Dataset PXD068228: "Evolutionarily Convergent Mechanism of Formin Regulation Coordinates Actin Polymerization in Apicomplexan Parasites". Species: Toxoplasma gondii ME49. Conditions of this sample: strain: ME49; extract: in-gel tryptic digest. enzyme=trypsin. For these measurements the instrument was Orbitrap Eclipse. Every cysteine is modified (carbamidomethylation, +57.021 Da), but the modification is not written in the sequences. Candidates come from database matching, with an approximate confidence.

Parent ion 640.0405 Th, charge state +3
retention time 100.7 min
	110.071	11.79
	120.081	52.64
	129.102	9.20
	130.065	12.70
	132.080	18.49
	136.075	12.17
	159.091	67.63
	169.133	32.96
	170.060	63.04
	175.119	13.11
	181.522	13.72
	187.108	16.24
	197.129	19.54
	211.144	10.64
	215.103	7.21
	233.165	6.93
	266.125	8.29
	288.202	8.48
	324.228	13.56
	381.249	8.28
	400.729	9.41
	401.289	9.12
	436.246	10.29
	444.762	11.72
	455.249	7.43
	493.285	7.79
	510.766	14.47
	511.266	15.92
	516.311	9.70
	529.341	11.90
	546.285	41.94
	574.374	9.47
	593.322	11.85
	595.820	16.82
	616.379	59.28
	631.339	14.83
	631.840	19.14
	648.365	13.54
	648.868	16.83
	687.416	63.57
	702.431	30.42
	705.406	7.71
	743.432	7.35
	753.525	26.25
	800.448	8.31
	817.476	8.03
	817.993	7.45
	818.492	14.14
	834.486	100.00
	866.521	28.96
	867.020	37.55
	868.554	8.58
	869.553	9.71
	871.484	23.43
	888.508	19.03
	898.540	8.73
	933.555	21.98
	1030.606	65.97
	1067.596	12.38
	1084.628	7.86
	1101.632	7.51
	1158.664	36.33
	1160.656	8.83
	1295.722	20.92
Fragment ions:
110.071,imm H
120.081,imm F
159.091,imm W
169.133,internal PV-CO
175.119,y1
197.129,internal PV
211.144,internal PI
266.125,b2-H2O
288.202,y2
324.228,internal PIL
401.289,y3
444.762,b8++
493.285,b9++
529.341,y4
574.374,internal PILLH
616.379,y5
648.365,y12++
648.868,y12++ iso1
687.416,y6
817.476,b7
817.993,y15++
818.492,y15++ iso1
834.486,y7
866.521,y16++
867.020,y16++ iso1
888.508,b8
933.555,y8
1030.606,y9
1084.628,b10
1101.632,y10
1158.664,y11
1295.722,y12
Sequence: WPILLHGAPVFASQILR
Confidence: firm
Elemental formula: C93H144N24O20
Precursor error: +0.4 ppm
Intensity explained: 62%
Backbone bonds with an ion: 14 of 16
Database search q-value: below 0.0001
Source protein: Transmembrane protein (TGME49_321590, S8GK59)
Protein positions: 275-291
Taxon: Toxoplasma gondii
Observed mass: 1917.100 Da